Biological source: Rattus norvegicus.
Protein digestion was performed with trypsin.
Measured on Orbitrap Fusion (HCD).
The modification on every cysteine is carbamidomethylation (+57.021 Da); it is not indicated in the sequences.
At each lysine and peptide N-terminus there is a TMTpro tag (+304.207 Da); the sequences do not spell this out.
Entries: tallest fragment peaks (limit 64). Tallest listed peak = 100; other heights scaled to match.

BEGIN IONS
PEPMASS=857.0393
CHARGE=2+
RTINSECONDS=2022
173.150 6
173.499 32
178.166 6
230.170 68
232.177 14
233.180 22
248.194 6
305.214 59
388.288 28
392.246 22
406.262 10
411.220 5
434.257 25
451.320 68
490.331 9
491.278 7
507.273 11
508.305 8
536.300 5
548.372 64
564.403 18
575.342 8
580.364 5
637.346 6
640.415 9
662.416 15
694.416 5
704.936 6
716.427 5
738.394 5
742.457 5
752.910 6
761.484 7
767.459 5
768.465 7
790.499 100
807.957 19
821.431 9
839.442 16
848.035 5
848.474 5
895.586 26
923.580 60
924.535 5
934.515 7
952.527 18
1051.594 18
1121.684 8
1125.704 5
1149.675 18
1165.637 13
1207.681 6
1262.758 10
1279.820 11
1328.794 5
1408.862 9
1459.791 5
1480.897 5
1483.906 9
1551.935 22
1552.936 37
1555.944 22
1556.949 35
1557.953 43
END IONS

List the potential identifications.
EGKPELK (prob. 85%)

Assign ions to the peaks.
- whole tag, 305.214
- a1, 406.262
- b1, 434.257
- y1, 451.320
- b2, 491.278
- y2, 564.403
- b5++, 575.342
- y6++, 640.415
- int(GKPE), 716.427
- y4, 790.499
- precursor-H2O++, 848.035
- a3, 895.586
- b3, 923.580
- a5, 1121.684
- b5, 1149.675
- b6, 1262.758
- y6, 1279.820

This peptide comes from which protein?
Formin-binding protein 1 (Fnbp1, Q8R511), residues 305 to 311.

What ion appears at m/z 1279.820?
m/z 1279.820 represents y6, namely the last 6 residues (GKPELK), charge 1+.

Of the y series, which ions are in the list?
y1, y2, y4 and y6.